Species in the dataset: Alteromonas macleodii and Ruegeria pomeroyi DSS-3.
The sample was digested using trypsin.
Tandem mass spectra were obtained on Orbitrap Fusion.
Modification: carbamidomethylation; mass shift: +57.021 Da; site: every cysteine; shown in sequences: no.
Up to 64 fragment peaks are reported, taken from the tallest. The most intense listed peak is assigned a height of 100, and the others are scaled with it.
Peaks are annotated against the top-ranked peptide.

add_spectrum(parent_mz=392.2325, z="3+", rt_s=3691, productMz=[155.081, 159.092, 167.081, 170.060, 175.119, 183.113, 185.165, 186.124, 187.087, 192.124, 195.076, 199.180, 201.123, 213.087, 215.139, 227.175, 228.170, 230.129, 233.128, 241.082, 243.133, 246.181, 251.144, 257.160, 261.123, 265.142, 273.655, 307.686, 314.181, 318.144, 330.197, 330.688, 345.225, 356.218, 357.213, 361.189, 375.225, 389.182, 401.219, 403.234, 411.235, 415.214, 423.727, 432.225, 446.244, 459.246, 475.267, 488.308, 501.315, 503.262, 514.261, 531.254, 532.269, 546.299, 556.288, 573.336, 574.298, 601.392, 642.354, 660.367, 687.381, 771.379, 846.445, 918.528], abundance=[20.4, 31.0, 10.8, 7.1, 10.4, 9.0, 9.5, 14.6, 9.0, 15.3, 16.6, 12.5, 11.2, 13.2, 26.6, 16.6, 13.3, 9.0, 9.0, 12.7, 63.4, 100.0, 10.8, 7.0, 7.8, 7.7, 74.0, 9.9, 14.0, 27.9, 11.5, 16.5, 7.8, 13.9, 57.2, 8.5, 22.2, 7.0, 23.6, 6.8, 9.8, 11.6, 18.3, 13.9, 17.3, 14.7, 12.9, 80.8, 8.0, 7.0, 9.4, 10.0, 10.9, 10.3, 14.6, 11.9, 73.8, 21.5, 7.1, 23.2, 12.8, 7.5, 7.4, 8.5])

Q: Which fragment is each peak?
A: 228.17 y2-H2O, 246.18 y2, 257.16 b3, 314.18 b4, 318.14 internal GPY, 356.22 internal ILE, 357.21 y3-H2O, 375.23 y3, 411.24 b5, 488.31 y4, 546.30 a6, 556.29 b6-H2O, 574.30 b6, 601.39 y5, 687.38 b7, 918.53 y8

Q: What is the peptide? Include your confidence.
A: AGKGPYILEVK [firm]

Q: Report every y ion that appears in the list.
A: y2, y3, y4, y5 and y8.

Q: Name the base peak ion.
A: m/z 246.181 = y2; the last 2 residues (VK), charge 1+.